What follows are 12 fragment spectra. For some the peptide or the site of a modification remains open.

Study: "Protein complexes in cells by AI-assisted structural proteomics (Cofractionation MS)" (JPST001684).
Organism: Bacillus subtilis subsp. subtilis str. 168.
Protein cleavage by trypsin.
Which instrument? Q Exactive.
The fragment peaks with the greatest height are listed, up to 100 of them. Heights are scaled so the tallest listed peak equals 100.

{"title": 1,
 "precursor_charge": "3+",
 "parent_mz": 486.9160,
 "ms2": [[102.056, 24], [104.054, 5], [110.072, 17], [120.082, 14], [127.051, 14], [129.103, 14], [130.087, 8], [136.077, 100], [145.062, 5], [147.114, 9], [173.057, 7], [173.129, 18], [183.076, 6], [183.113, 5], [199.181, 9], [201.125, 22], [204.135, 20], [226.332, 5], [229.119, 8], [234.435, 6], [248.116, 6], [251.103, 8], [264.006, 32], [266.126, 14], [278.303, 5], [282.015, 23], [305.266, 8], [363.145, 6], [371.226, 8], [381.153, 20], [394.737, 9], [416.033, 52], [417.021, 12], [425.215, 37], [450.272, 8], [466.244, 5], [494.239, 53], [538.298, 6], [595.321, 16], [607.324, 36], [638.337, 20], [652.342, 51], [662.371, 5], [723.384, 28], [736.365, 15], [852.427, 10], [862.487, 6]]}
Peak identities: 136.077: immonium Y; 494.239: b4; 652.342: y6; 425.215: y3; 607.324: b5; 723.384: y7; 102.056: immonium E; 201.125: DL-CO internal; 381.153: b3; 110.072: immonium H; 595.321: y5; 736.365: b6; 266.126: b2; 852.427: y8; 251.103: YS internal; 229.119: DL internal; 538.298: y4; 248.116: b2-H2O; 363.145: b3-H2O; 466.244: a4
Likeliest peptide: HQDLIEAGGLYSR (near certain)

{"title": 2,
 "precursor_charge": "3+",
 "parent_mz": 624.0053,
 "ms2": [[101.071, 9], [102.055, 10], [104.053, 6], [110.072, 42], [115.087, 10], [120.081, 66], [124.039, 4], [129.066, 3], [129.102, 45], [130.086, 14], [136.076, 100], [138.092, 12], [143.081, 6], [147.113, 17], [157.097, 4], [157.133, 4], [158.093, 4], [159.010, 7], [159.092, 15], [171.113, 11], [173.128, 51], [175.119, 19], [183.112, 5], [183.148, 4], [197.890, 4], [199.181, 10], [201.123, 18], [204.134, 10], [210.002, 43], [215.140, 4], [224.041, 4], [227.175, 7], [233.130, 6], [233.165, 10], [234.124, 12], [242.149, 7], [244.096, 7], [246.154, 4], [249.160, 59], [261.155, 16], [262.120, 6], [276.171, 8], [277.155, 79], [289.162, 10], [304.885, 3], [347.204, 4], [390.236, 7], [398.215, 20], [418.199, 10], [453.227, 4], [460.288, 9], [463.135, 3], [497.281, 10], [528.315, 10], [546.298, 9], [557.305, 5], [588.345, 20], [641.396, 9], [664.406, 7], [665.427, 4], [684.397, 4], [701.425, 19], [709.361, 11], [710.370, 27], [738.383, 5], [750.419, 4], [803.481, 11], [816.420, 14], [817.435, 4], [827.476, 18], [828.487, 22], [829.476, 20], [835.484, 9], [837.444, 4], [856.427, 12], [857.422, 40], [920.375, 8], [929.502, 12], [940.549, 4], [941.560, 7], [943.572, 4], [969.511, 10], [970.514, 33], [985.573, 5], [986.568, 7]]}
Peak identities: 588.345: y5; 175.119: y1; 701.425: y6; 115.087: a2; 102.055: immonium E; 101.071: immonium Q; 460.288: y4; 143.081: b2; 985.573: y10; 738.383: b9-H2O; 246.154: y2; 347.204: y3; 158.093: y1-NH3; 684.397: y6-NH3
Likeliest peptide: AAGADVTAVEGAGVLQLTAR (very likely)

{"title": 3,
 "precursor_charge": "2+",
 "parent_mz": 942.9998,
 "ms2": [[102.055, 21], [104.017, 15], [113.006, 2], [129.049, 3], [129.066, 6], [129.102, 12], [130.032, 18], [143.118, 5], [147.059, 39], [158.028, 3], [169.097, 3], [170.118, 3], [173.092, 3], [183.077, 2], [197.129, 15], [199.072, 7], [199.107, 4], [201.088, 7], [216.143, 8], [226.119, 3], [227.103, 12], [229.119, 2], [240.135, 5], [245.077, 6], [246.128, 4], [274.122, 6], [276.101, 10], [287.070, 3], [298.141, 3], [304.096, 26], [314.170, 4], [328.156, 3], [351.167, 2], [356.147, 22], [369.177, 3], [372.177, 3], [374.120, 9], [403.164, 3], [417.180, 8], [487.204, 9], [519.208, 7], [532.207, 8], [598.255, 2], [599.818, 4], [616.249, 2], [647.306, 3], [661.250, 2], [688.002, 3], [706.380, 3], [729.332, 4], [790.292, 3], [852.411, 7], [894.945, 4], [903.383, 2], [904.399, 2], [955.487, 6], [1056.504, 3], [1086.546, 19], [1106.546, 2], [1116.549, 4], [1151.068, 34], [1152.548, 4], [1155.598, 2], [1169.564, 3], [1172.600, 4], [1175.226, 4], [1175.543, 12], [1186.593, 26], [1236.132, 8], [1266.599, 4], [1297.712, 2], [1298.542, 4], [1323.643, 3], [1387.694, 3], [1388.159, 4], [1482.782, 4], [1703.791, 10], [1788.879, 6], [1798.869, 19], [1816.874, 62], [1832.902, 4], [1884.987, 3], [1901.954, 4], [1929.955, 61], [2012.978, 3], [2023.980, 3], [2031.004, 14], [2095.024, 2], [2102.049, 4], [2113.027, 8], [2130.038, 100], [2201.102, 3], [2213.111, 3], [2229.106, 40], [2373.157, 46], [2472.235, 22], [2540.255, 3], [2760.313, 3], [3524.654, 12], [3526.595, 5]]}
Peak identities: 102.055: immonium E; 314.170: y3-H2O; 1482.782: b15; 1884.987: precursor; 183.077: b2-NH3; 1297.712: b12
Likeliest peptide: QAAITQEITEIVGGAAALE (toss-up)

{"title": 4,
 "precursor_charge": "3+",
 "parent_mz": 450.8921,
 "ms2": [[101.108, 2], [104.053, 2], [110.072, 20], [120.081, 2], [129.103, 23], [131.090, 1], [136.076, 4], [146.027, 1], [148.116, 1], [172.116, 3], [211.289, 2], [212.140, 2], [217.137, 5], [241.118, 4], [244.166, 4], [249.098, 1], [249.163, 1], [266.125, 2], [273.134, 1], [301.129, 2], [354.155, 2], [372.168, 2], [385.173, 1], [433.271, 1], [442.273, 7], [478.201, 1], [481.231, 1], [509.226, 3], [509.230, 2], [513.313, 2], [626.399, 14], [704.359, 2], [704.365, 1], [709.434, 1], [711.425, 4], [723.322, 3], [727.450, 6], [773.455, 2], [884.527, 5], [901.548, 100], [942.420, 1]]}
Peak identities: 129.103: y1-H2O; 110.072: immonium H; 217.137: a2; 244.166: y2; 704.359: y6; 120.081: immonium F; 104.053: immonium M; 101.108: immonium K; 942.420: b8-H2O
Likeliest peptide: MIHQHPESFPK (toss-up)

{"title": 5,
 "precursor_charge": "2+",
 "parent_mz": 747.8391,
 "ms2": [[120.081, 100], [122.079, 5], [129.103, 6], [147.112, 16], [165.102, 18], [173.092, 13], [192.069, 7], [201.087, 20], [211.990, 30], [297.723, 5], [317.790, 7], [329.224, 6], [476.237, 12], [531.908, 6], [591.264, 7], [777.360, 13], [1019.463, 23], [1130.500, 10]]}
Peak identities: 120.081: immonium F; 1019.463: b9; 201.087: b2; 147.112: y1; 777.360: y7; 173.092: a2; 476.237: y4; 1130.500: y10-NH3; 591.264: y5; 129.103: y1-H2O
Likeliest peptide: EAFQNQSVDEAEK (very likely)

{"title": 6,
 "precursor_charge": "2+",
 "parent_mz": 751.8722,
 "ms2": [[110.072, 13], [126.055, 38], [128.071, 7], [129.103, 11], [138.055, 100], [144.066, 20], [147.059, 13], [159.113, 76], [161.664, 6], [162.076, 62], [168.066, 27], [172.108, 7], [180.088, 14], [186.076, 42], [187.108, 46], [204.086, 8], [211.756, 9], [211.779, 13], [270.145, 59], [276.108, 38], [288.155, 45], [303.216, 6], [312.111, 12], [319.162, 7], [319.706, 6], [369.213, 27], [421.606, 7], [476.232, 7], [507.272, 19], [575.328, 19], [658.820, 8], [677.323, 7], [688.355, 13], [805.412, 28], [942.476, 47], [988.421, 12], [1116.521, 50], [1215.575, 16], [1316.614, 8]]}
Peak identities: 159.113: a2; 270.145: b3-H2O; 1116.521: y9; 942.476: y8; 187.108: b2; 288.155: b3; 805.412: y7; 369.213: b4-H2O; 575.328: y5; 1215.575: y10; 110.072: immonium H; 312.111: C[+71.0371]H internal; 129.103: y1-H2O; 1316.614: y11; 658.820: y11++; 303.216: y2
Likeliest peptide: SVTVC[+71.0371]HTESGQRK (very likely)

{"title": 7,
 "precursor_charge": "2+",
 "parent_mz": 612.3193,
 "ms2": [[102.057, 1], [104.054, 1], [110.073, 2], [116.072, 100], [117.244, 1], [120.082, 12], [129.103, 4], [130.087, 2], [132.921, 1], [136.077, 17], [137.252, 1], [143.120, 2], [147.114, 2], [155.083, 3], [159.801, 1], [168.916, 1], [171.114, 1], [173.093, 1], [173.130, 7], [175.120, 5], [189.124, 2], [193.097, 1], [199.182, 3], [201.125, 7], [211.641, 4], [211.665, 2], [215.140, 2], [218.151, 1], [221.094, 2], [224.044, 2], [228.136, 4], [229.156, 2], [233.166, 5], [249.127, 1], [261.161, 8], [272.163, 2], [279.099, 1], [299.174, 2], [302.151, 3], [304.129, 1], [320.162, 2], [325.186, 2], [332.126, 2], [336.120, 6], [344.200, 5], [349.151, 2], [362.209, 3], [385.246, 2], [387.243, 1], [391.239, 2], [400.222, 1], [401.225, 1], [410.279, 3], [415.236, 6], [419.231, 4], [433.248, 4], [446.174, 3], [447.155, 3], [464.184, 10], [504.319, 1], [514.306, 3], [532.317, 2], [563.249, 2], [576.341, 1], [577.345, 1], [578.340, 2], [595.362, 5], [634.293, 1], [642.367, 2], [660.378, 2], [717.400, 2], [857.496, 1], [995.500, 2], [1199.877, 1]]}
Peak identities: 116.072: y1; 136.077: immonium Y; 120.082: immonium F; 464.184: QGYD internal; 261.161: b2; 415.236: b4-H2O; 336.120: GYD internal; 233.166: a2; 344.200: b3-H2O; 433.248: b4; 228.136: VQ internal; 419.231: FTAV internal; 362.209: b3; 302.151: FTA-H2O internal; 514.306: b5-H2O; 155.083: TA-H2O internal; 221.094: GY internal; 532.317: b5; 320.162: FTA internal; 272.163: TAV internal; 229.156: y2; 660.378: b6; 143.120: AV-CO internal; 349.151: QGY internal; 642.367: b6-H2O; 995.500: b9; 717.400: b7; 299.174: AVQ internal; 173.093: TA internal; 504.319: a5; 400.222: TAVQ internal; 193.097: GY-CO internal; 171.114: AV internal; 249.127: FT internal; 279.099: YD internal
Likeliest peptide: IFTAVQGYDIP (near certain)

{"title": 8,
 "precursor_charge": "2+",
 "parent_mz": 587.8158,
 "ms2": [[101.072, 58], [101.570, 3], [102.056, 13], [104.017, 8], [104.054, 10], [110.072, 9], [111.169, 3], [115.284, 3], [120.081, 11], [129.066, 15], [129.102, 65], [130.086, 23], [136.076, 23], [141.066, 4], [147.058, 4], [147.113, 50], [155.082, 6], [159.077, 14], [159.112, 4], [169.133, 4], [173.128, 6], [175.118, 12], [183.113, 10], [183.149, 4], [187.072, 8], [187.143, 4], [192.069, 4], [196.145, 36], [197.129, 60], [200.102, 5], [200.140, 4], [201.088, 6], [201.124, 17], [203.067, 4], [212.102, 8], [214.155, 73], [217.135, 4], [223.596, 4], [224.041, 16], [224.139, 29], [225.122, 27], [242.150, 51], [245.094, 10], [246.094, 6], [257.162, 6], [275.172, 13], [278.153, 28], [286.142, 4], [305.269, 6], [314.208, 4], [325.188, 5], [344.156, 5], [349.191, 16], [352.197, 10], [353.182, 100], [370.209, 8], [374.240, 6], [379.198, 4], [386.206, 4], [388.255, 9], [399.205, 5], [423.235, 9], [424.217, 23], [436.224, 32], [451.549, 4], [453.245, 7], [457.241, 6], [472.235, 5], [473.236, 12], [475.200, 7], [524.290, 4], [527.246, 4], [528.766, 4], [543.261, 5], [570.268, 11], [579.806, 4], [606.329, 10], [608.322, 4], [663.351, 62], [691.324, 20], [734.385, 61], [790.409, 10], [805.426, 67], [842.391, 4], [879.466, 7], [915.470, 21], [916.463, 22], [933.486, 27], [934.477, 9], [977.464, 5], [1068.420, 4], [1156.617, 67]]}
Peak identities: 353.182: b3-NH3; 214.155: a2; 805.426: y9; 129.102: y1-H2O; 663.351: y7; 734.385: y8; 101.072: a1; 242.150: b2; 147.113: y1; 436.224: y4; 224.139: b2-H2O; 278.153: y2; 225.122: b2-NH3; 933.486: y10; 130.086: y1-NH3; 424.217: b4-NH3; 916.463: y10-NH3; 915.470: y10-H2O; 201.124: IS internal; 349.191: y3; 129.066: AG internal; 159.077: SA internal; 183.113: IS-H2O internal; 352.197: b3-H2O; 104.054: immonium M; 606.329: y6; 423.235: b4-H2O; 370.209: b3; 879.466: b10-H2O; 173.128: IS-CO internal; 200.102: QA internal; 608.322: b7-H2O; 141.066: SA-H2O internal
Likeliest peptide: QLQAAGGISAMK (near certain)

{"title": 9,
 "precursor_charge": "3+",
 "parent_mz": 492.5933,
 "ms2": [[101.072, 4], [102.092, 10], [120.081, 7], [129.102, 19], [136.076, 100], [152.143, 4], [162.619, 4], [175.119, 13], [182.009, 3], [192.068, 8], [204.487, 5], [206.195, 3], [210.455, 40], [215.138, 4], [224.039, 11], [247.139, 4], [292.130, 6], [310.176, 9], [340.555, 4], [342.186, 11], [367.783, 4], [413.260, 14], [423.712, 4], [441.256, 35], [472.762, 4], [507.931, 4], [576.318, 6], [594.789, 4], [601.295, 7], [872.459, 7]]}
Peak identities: 136.076: immonium Y; 441.256: b4; 129.102: y1-H2O; 413.260: a4; 342.186: b3; 310.176: y2; 872.459: y7; 601.295: y4; 292.130: YQ internal; 101.072: immonium Q
Likeliest peptide: RGQVYTGLYQYK (very likely)

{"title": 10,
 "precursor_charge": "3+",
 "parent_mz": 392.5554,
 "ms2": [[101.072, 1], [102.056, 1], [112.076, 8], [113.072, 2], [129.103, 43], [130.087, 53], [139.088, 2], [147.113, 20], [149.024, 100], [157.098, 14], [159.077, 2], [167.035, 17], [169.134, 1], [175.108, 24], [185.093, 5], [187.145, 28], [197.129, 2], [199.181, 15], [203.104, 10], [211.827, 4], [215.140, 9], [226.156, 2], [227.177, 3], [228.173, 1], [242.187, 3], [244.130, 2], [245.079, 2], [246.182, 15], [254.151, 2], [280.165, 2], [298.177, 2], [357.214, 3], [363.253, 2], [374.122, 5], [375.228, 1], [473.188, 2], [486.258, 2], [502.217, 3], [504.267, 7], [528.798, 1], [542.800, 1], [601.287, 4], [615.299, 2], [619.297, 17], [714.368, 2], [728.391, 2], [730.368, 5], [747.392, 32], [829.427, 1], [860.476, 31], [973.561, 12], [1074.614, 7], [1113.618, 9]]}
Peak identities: 130.087: y1-NH3; 129.103: y1-H2O; 747.392: y6; 860.476: y7; 187.145: TL-CO internal; 175.108: a2; 147.113: y1; 619.297: y5; 199.181: LL-CO internal; 246.182: y2; 973.561: y8; 203.104: b2; 215.140: TL internal; 1074.614: y9; 504.267: y4; 374.122: DEE internal; 730.368: y6-NH3; 185.093: b2-H2O; 601.287: y5-H2O; 502.217: KDEE internal; 357.214: y3-H2O; 242.187: LK internal; 227.177: LL internal; 197.129: TL-H2O internal; 473.188: DEEV internal; 298.177: b3-H2O; 244.130: KD internal; 245.079: DE internal; 486.258: y4-H2O; 228.173: y2-H2O; 528.798: y9-H2O++; 102.056: immonium E; 375.228: y3
Likeliest peptide: TTLLKDEEVK (near certain)

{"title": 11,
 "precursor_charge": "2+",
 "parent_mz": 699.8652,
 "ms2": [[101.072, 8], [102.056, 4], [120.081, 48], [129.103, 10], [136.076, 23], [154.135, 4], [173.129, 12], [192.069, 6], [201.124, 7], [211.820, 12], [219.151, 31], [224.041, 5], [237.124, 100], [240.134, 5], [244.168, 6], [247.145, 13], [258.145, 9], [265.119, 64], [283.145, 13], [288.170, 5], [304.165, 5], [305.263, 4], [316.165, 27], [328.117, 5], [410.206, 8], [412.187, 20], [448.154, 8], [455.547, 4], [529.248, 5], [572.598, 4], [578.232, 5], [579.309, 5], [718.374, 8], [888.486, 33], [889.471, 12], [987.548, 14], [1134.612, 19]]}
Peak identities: 237.124: a2; 265.119: b2; 120.081: immonium F; 888.486: y8; 219.151: FV-CO internal; 136.076: immonium Y; 412.187: b3; 1134.612: y10; 987.548: y9; 247.145: FV internal; 129.103: y1-H2O; 718.374: y6; 410.206: YFV internal; 101.072: immonium Q; 304.165: FVG internal
Likeliest peptide: TYFVGIQNDITK (very likely)

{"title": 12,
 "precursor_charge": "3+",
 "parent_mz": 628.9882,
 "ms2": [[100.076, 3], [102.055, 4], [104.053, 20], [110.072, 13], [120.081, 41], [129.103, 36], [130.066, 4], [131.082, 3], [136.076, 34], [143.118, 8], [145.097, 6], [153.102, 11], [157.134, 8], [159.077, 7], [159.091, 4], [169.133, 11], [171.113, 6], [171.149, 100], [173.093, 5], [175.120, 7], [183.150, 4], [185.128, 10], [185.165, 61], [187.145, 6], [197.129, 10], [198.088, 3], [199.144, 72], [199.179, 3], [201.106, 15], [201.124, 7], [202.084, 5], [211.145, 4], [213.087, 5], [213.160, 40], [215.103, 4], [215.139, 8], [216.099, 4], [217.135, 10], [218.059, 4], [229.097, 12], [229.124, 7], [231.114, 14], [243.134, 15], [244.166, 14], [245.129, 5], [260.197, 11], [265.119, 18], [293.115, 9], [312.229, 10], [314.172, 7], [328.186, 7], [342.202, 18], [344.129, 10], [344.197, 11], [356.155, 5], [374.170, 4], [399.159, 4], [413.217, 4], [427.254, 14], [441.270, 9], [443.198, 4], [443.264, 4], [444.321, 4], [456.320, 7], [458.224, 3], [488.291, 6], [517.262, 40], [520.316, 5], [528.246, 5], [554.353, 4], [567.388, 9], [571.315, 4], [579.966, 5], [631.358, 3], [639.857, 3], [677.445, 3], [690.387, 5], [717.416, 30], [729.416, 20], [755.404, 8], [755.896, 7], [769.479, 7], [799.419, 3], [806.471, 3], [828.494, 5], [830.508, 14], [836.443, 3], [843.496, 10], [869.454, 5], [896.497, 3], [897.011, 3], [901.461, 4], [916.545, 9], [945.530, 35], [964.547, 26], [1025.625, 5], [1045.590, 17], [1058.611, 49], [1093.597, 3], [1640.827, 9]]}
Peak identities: 120.081: immonium F; 129.103: y1-H2O; 104.053: immonium M; 729.416: y6; 110.072: immonium H; 260.197: y2; 217.135: a2; 1640.827: y15; 755.404: y14++; 456.320: y4; 869.454: y16++; 579.966: y16+++; 828.494: y7; 245.129: b2; 102.055: immonium E; 159.091: immonium W
Likeliest peptide: FPMGMGGEHLVSWPVIK (very likely)